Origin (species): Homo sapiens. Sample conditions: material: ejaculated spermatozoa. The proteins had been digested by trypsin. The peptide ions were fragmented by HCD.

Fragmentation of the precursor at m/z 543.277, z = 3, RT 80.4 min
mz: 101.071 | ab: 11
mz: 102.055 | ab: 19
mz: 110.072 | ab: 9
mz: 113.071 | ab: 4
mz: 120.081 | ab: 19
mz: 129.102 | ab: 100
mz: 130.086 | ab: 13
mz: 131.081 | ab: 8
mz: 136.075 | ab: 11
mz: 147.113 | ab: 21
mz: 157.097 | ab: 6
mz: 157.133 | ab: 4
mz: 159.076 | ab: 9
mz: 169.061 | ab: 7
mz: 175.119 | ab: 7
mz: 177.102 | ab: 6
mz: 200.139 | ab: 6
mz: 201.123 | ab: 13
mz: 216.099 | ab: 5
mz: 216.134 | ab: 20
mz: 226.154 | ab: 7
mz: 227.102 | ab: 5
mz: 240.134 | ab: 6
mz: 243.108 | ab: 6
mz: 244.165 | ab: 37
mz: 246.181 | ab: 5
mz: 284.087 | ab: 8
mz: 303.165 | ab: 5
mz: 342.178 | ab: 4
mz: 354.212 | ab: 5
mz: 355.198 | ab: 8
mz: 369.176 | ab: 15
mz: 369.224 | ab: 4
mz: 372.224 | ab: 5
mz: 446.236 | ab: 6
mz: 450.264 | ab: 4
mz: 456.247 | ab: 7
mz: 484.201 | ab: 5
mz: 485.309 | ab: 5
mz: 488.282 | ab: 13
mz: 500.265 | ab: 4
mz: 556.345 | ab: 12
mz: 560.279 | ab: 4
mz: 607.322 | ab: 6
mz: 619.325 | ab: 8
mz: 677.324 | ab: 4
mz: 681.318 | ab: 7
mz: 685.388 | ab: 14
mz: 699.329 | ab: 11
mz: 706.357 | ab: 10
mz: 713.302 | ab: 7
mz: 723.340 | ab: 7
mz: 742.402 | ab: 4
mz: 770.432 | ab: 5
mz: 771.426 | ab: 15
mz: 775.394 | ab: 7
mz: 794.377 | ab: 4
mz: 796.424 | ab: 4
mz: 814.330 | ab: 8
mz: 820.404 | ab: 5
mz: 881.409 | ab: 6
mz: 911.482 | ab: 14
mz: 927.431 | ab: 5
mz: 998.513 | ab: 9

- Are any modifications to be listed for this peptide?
  No reportable modification.

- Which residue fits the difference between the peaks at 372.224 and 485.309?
  Delta = 113.085; match: leucine or isoleucine (L/I) (residue mass 113.084).

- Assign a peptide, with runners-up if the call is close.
  EGDISKSPEEAIQPK (confidence 99%)

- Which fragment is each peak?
  101.07 -> imm(Q); 102.06 -> a1; 129.10 -> y1-H2O; 130.09 -> y1-NH3; 147.11 -> y1; 159.08 -> a2; 169.06 -> b2-H2O; 226.15 -> y2-H2O; 244.17 -> y2; 284.09 -> b3-H2O; 303.17 -> int. SKS; 354.21 -> y3-H2O; 355.20 -> y3-NH3; 372.22 -> y3; 456.25 -> y8²⁺; 484.20 -> b5-H2O; 485.31 -> y4; 500.27 -> y14³⁺; 556.35 -> y5; 607.32 -> y11²⁺; 685.39 -> y6; 699.33 -> b7-H2O; 796.42 -> y7-H2O; 911.48 -> y8; 998.51 -> y9